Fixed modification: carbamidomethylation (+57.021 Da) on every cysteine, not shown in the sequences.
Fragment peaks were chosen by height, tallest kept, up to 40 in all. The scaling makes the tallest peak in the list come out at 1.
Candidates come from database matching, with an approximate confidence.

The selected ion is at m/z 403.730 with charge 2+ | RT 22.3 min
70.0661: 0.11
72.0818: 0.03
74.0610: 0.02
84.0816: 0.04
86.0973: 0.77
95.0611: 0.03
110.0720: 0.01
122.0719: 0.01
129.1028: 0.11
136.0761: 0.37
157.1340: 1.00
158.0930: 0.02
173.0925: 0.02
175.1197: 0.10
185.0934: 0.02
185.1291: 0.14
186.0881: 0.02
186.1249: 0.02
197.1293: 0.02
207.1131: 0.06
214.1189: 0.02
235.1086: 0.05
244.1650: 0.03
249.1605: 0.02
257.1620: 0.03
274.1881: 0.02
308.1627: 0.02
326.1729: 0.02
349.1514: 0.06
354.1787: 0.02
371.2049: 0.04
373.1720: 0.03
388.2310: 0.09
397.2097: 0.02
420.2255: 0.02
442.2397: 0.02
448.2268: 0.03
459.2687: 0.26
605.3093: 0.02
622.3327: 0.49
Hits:
- AIYANVR, probability 0.99
Mods: none; Molecular formula: C36H59N11O10; Calculated monoisotopic mass: 805.4446 Da; Bond coverage: 5 of 6; Protein: Transcriptional regulatory protein (FUG_LOCUS507908, A0A4U9EQL6); Location: 279-285; Residues the ladder does not order: A1-I2
Annotation:
- y1, 175.1197
- y2, 274.1881
- y3, 388.2310
- y4, 459.2687
- y5, 622.3327
- b2, 185.1291
- y1-17, 158.0930
- y2-17, 257.1620
- y3-17, 371.2049
- y4-17, 442.2397
- y5-17, 605.3093
- a2, 157.1340
- internal AN, 186.0881
- internal NV-28, 186.1249
- internal YA-28, 207.1131
- internal NV, 214.1189
- internal YA, 235.1086
- internal YAN, 349.1514
- imm(V), 72.0818
- imm(L/I), 86.0973
- imm(Y), 136.0761

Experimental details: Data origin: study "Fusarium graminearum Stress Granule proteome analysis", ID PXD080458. The biological source of the sample is Fusarium graminearum. The sample: extract: stress granule-enriched fraction. Protease: trypsin. MS used: Q Exactive.